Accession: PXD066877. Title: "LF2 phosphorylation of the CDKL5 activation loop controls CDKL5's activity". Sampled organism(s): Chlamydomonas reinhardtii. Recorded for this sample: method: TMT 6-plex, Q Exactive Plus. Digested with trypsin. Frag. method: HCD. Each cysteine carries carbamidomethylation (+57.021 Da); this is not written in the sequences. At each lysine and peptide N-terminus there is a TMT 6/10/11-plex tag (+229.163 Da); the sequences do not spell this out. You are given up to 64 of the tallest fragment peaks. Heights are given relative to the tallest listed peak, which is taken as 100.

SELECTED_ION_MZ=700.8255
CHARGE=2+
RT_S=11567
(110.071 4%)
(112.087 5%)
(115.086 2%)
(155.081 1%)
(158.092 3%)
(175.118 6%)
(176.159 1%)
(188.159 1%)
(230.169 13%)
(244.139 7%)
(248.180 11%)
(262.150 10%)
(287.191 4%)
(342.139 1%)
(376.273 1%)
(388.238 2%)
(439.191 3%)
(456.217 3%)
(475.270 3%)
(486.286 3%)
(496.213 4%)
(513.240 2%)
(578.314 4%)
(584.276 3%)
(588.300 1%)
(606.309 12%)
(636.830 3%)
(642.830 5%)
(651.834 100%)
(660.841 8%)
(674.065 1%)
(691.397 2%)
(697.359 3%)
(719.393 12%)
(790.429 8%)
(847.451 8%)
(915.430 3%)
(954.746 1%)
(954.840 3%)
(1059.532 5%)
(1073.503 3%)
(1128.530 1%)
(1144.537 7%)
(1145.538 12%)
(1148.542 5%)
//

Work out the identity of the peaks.
ion	m/z
y1 +R	175.118
b1 +G	287.191
b2 +T	388.238
b3 +S	475.270
b4 +M	606.309
b5 +I	719.393
b6 +A	790.429
b7 +G	847.451
b9 +PD	1059.532
y1-NH3	158.092
y2-H3PO4	244.139
y4-H3PO4	456.217
y5-H3PO4	513.240
y6-H3PO4	584.276
y7-H3PO4	697.359
y9-H3PO4	915.430
b4-H2O	588.300
a4	578.314
a5	691.397
precursor-H3PO4(2+)	651.834
internal-GP	155.081
immonium R-NH3	112.087
tag ion	230.169

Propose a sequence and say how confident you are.
GTSMIAGPDS[+79.9663]R
How sure: very high, 99%
Runners-up: none in contention

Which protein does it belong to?
Fibrocystin-L (CHLRE_07g340450v5, A0A2K3DKH4), residues 4834 to 4844.